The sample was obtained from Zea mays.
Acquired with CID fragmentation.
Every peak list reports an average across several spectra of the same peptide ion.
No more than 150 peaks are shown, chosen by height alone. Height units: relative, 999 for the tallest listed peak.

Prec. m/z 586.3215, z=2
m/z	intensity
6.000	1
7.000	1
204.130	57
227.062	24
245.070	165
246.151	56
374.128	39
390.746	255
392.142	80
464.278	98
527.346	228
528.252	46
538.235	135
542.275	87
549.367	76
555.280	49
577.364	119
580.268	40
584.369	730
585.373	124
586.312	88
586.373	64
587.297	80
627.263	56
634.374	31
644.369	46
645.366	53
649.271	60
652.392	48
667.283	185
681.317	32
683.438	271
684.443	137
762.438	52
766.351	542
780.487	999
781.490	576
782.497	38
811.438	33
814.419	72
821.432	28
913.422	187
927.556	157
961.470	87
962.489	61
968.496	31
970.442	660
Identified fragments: y2 +GK (204.130), y5 +PLI (527.346), y6 +G (584.369), y7 +V (683.438), y8 +P (780.487), y8++ (390.746), y9 +F (927.556), y9++ (464.278), b2 +ED (245.070), b3 +F (392.142), b9 (968.496), b2-H2O (227.062), b3-H2O (374.128), b6-H2O (627.263), prec++ (586.312), int. PVGPLI (577.364), y6 isotope (585.373), y6 2nd isotope (586.373), y7 isotope (684.443), y8 isotope (781.490), y8 2nd isotope (782.497)
Putative peptide: EDFPVGPLIGK - confident
Modified residues: none; Elemental formula: C55H86N12O16; Bond coverage: 6 of 10; Residues the ladder does not order: E1-D2, P7-I9, G10-K11